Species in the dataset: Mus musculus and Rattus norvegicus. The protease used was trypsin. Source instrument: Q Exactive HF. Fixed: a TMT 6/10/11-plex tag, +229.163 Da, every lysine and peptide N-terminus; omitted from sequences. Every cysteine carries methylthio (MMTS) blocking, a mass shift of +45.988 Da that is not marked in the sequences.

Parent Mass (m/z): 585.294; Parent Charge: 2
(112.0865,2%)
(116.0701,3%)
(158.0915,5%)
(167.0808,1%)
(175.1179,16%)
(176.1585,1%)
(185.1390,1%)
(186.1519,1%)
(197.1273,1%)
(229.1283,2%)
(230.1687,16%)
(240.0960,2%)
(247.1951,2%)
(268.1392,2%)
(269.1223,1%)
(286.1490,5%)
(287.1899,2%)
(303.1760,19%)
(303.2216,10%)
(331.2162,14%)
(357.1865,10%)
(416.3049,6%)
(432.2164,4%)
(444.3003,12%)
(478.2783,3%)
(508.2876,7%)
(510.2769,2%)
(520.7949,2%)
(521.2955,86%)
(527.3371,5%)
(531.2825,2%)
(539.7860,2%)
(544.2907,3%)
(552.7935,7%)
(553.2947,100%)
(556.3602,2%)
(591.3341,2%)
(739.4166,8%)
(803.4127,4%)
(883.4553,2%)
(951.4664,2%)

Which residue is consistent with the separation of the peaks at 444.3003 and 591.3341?
The match is methionine (M) with oxidation: gap 147.0338, residue mass 147.0354.

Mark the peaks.
  175.1179 y1+
  303.1760 y2+
  432.2164 y3+
  331.2162 b1+
  444.3003 b2+
  591.3341 b3+
  158.0915 y1-NH3+
  286.1490 y2-NH3+
  527.3371 b3-CH4SO+
  803.4127 b5-CH4SO+
  303.2216 a1+
  416.3049 a2+
  553.2947 parent-CH4SO++
  112.0865 imm R-NH3
  230.1687 intact tag

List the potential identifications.
#1 TLM[+15.9949]M[+15.9949]EQR | 0.99

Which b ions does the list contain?
b1, b2 and b3.

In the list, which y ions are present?
y1, y2 and y3.

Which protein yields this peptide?
Solute carrier family 12 member 6 (Slc12a6, Q924N4, Mus musculus), residues 991 to 997; it is shared, with other genes numbering 6.

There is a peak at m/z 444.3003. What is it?
m/z 444.3003 is assigned as b2+, that is, the first 2 residues (TL), charge 1+.